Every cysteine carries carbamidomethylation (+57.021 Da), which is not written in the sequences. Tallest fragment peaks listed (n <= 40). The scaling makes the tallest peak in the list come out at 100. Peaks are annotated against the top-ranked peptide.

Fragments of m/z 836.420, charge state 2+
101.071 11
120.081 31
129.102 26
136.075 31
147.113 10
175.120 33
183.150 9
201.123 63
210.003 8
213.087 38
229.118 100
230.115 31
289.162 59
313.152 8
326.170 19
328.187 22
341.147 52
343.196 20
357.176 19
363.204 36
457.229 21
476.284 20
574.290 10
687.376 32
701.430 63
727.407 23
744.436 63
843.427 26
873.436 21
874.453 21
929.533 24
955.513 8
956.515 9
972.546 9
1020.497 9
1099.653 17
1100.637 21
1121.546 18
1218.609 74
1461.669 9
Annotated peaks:
175.120  y1 +R
289.162  y2 +N
574.290  y5 +GLD
687.376  y6 +L
873.436  y8 +AD
1020.497  y9 +F
1121.546  y10 +T
1218.609  y11 +P
1461.669  y13 +DQ
326.170  b3 +IPD
183.150  a2
357.176  internal ADLG
101.071  immonium Q
120.081  immonium F
Matches:
#1 IPDQPTFADLGLDNR 0.99
Elemental formula: C73H114N20O25; Calculated monoisotopic mass: 1670.8264 Da; Protein: Uncharacterized protein (PHATRDRAFT_44949, B7FW76); Position in protein: 369-383; Organism: Phaeodactylum tricornutum; Neutral mass: 1670.825 Da; Order not shown by the fragments: I1-P2, A8-D9, G11-D13

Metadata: Derived from Phaeodactylum tricornutum. Recorded for this sample: strain: Pt1 CCMP2561; material: cells; time: 7 days. For digestion, trypsin was used. Instrument = Q Exactive HF; fragmentation = HCD.